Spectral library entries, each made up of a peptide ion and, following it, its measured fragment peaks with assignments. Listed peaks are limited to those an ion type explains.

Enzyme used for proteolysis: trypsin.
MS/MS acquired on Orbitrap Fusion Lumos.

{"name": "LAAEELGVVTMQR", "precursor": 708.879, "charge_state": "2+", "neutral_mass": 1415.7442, "Mz": [102.054, 115.086, 129.102, 143.081, 157.096, 157.133, 173.091, 175.119, 185.128, 201.087, 201.122, 205.100, 225.121, 233.094, 241.082, 243.133, 256.165, 259.092, 272.124, 286.150, 303.178, 330.129, 354.165, 357.213, 372.176, 385.209, 401.167, 417.190, 434.217, 443.211, 486.256, 496.240, 514.252, 535.265, 634.334, 733.397, 790.422, 903.505, 1032.545, 1161.590, 1232.628], "ab": [2.3, 2.4, 5.4, 4.5, 1.7, 15.4, 4.7, 8.0, 24.5, 18.1, 1.7, 3.1, 1.8, 1.9, 2.2, 3.1, 13.2, 6.3, 4.4, 4.9, 3.2, 10.2, 4.0, 4.2, 3.8, 4.9, 6.8, 2.5, 4.6, 3.0, 2.3, 2.1, 5.3, 18.5, 37.6, 16.6, 100.0, 47.6, 32.0, 17.5, 21.8], "ann": ["E immonium", "int AA-CO", "int GV-CO", "int AA", "int GV", "a2", "int AE-CO", "y1", "b2", "int AE", "int VT", "int TM-CO", "int EL-H2O", "int TM", "int EE-H2O", "int EL", "b3", "int EE", "int AAE", "y2-NH3", "y2", "int AEE", "int EEL-H2O", "a4", "int EEL", "b4", "int AAEE", "y3-NH3", "y3", "int AEEL", "a5", "b5-H2O", "b5", "y4", "y5", "y6", "y7", "y8", "y9", "y10", "y11"]}
P(correct): 99%